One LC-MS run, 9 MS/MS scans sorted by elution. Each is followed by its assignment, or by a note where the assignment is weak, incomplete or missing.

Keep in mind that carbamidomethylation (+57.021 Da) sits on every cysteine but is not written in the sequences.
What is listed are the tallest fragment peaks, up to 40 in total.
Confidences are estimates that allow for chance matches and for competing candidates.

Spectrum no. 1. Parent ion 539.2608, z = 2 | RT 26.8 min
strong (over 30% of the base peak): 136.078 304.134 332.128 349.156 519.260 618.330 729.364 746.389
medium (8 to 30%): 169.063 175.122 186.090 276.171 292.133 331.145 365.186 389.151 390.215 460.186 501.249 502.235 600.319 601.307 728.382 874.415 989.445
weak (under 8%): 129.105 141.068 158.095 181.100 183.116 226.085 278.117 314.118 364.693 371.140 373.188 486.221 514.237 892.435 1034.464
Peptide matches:
- ANYQ[Ammonia-loss]VENTR, less likely
- AN[Ammonia-loss]YQVENTR, less likely
Positional isomers that this scan does not fully resolve.
Fragment assignments for the first candidate: 175.122 (y1+) | 276.171 (y2+) | 390.215 (y3+) | 519.260 (y4+) | 618.330 (y5+) | 729.364 (y6+) | 365.186 (y6++) | 892.435 (y7+) | 186.090 (b2+) | 349.156 (b3+) | 460.186 (b4+) | 373.188 (y3-NH3+) | 501.249 (y4-H2O+) | 502.235 (y4-NH3+) | 600.319 (y5-H2O+) | 601.307 (y5-NH3+) | 874.415 (y7-H2O+) | 989.445 (y8-NH3+) | 169.063 (b2-NH3+) | 331.145 (b3-H2O+) | 332.128 (b3-NH3+) | 158.095 (a2+) | 278.117 (int NY) | 389.151 (int NYQ[Ammonia-loss]) | 136.078 (Y immonium)

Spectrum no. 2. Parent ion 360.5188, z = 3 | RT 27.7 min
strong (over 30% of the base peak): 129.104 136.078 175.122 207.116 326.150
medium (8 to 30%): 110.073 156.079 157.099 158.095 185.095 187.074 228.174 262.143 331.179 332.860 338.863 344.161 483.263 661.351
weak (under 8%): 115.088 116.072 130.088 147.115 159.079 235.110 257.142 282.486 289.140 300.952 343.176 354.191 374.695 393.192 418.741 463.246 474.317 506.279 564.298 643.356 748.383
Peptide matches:
- YAPSPTGHLH, highly likely
Fragment assignments: 156.079 (y1+) | 463.246 (y4+) | 564.298 (y5+) | 661.351 (y6+) | 331.179 (y6++) | 748.383 (y7+) | 374.695 (y7++) | 282.486 (y8+++) | 235.110 (b2+) | 207.116 (a2+) | 393.192 (int PTGH) | 506.279 (int PTGHL) | 110.073 (H immonium) | 136.078 (Y immonium)

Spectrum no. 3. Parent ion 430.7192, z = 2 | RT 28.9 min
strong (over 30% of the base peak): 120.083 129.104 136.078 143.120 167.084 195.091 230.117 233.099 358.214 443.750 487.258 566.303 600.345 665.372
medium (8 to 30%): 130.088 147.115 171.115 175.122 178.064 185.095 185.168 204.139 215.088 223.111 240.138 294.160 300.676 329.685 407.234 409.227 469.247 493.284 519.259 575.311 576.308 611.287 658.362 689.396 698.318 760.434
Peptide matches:
- EMLEKPN, highly likely
Fragment assignments: 230.117 (y2+) | 358.214 (y3+) | 487.258 (y4+) | 600.345 (y5+) | 300.676 (y5++) | 469.247 (y4-H2O+) | 233.099 (a2+)

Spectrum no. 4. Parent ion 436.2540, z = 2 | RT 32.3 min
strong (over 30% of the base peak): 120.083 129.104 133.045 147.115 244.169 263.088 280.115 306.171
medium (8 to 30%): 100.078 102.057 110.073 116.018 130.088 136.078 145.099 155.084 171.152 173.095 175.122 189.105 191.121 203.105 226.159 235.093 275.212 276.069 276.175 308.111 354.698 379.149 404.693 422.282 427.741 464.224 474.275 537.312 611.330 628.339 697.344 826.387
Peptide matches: no confident match

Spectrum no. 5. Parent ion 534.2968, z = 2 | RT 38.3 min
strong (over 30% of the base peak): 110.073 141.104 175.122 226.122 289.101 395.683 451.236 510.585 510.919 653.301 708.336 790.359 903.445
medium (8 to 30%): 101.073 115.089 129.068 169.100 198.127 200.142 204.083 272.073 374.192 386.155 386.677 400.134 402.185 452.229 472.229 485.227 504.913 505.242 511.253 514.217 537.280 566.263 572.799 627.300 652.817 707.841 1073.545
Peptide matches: unknown

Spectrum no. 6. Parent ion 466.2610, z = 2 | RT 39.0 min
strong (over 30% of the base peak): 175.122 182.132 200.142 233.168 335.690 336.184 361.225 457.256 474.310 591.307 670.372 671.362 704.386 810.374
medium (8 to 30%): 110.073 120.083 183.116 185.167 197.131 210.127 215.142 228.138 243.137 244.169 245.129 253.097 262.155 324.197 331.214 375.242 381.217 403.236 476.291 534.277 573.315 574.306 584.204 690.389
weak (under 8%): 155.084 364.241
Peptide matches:
- QVLGMVER, highly likely
Fragment assignments: 175.122 (y1+) | 403.236 (y3+) | 534.277 (y4+) | 704.386 (y6+) | 228.138 (b2+) | 210.127 (b2-H2O+) | 324.197 (b3-NH3+) | 381.217 (b4-NH3+) | 200.142 (a2+) | 457.256 (p-H2O++)

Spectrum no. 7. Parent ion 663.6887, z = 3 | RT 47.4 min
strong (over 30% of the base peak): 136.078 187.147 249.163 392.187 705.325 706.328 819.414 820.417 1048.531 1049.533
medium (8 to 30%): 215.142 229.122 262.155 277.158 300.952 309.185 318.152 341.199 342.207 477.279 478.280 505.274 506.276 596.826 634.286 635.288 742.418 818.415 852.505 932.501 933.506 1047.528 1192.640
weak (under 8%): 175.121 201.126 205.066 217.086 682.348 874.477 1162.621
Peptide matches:
- TIM[Oxidation]GLYTPDQGEVLIHGK isolated at M+1, less likely
Fragment assignments: 341.199 (y3+) | 852.505 (y8+) | 1192.640 (y11+) | 596.826 (y11++) | 215.142 (b2+) | 187.147 (a2+) | 318.152 (int IM[Oxidation]G) | 342.207 (int EVL) | 136.078 (Y immonium)

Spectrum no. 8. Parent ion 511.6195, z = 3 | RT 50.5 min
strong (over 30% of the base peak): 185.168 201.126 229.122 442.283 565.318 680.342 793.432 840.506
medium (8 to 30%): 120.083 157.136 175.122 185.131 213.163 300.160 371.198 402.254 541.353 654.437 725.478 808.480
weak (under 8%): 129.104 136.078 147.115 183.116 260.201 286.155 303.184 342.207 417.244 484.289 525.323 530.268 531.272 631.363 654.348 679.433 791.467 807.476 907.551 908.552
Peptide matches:
- IRDVFTFEGT[Dehydrated]PIR, less likely
- IRDVFT[Dehydrated]FEGTPIR, less likely
Positional isomers that this scan does not fully resolve.
Fragment assignments for the first candidate: 175.122 (y1+) | 525.323 (y5+) | 654.348 (y6+) | 484.289 (b4+) | 631.363 (b5+) | 120.083 (F immonium)

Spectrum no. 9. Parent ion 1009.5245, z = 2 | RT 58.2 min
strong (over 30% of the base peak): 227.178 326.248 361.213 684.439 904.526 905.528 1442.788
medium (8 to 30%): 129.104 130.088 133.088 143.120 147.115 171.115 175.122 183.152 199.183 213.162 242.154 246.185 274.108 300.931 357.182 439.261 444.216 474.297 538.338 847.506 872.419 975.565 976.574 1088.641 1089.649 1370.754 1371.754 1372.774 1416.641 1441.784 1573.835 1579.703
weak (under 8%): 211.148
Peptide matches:
- LIVLYDSNDISLD[Dehydrated]GDLDR, less likely
- LIVLYDSNDISLDGD[Dehydrated]LDR, less likely
- LIVLYDSNDISLDGDLD[Dehydrated]R, less likely
- LIVLYDSNDIS[Dehydrated]LDGDLDR, less likely
Positional isomers that this scan does not fully resolve.
Fragment assignments for the first candidate: 175.122 (y1+) | 872.419 (y8+) | 1416.641 (y13+) | 1579.703 (y14+) | 227.178 (b2+) | 326.248 (b3+) | 199.183 (a2+)

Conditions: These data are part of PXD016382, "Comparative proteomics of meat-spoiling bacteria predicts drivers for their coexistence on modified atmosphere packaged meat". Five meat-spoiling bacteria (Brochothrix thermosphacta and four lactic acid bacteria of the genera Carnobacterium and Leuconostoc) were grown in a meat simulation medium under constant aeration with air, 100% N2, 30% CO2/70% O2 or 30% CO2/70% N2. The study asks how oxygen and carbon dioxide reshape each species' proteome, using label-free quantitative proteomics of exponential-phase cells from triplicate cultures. Experimental condition: material: bacterial cells; medium: meat simulation medium; time: exponential growth phase. Digest: trypsin. Mass spectrometer Q Exactive HF-X, fragmentation HCD.